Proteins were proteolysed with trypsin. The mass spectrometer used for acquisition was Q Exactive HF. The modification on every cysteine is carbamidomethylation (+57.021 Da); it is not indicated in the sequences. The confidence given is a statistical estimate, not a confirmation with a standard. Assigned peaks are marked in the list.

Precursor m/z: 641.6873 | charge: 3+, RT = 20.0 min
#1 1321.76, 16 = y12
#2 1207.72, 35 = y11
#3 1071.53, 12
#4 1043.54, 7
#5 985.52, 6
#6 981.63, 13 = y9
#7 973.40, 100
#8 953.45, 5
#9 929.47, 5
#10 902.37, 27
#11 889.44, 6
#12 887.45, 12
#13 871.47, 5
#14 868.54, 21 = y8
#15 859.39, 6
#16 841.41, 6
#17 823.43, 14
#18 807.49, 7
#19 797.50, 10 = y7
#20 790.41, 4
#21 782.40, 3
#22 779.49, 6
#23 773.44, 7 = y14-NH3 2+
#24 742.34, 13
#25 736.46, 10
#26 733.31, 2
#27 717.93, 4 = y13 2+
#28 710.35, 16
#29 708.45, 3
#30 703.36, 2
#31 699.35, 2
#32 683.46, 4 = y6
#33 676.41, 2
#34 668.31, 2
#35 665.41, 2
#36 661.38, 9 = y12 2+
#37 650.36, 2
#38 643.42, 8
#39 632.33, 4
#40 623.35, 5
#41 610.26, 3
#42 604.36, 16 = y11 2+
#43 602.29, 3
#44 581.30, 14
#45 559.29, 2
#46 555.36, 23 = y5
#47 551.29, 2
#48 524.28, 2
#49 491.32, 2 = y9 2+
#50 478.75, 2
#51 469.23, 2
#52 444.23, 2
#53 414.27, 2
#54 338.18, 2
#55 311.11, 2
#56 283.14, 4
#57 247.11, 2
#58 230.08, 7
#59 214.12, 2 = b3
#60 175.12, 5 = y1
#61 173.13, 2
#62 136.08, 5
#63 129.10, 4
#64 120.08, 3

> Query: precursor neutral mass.
The value is 1922.040 Da, the product of (m/z − 1.00728) and 3.

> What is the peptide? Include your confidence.
AAAM[Oxidation]QLNPELANKPVLAR
Match probability: 0.99

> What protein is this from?
SAC domain-containing protein (PPAR00522_LOCUS1288, A0A7S0URE1, Polytomella parva), residues 141 to 158.

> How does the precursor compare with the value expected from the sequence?
Since the calculated m/z is 641.6875, the error works out to -0.4 ppm.

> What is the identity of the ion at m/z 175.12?
The signal at m/z 175.12 corresponds to y1, namely the last residue (R), charge 1+.